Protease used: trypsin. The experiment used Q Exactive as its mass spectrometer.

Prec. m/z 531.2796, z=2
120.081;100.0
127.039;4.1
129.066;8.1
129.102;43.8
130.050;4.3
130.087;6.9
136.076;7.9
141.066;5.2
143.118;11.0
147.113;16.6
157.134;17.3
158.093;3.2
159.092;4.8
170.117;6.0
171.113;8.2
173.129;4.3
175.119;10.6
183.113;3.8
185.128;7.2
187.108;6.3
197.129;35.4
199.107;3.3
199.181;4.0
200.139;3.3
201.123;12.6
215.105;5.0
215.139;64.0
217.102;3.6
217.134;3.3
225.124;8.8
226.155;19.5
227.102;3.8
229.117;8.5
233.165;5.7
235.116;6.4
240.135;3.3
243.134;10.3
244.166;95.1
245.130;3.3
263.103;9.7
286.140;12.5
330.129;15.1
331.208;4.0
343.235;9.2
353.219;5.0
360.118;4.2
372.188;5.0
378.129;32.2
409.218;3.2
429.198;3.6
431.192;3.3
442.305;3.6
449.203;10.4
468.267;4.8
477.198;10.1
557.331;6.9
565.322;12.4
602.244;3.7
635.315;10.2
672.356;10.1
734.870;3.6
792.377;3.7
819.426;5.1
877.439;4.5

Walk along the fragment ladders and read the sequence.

With a charge of 2+, the precursor at m/z 531.2796 amounts to 1060.545 Da as a neutral molecule.

y series, read from the C-terminus, starting from water plus a proton (19.018):
y1 147.113: +128.095 = K
y2 244.166: +97.053 = P
y3 343.235: +99.069 = V
y4 442.305: +99.070 = V
y5 557.331: +115.026 = D
y6 672.356: +115.025 = D
y7 819.426: +147.070 = F
Gap from the last y ion to MH+: 242.13 = a gap (could be E + L/I, or K + N, in either order)

That gives [gap 242.13]FDDVVPK; these steps do not settle the rest.

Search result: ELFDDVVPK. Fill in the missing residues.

242.13 Da is EL, whose residues add up to 242.127.
The whole peptide comes to 1060.544 Da, against 1060.545 measured.

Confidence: 0.99
Fragment assignments: {"F immonium": 120.081, "y1-H2O": 129.102, "y1-NH3": 130.087, "y1": 147.113, "internal DV-CO": 187.108, "internal VP": 197.129, "internal DV": 215.105, "a2": 215.139, "b2-H2O": 225.124, "y2-H2O": 226.155, "b2": 243.134, "y2": 244.166, "internal FD": 263.103, "internal DDV": 330.129, "y3": 343.235, "b3-H2O": 372.188, "internal FDD": 378.129, "internal DDVV": 429.198, "y4": 442.305, "internal FDDV": 477.198, "y5": 557.331, "b5-H2O": 602.244, "y6": 672.356, "y7": 819.426}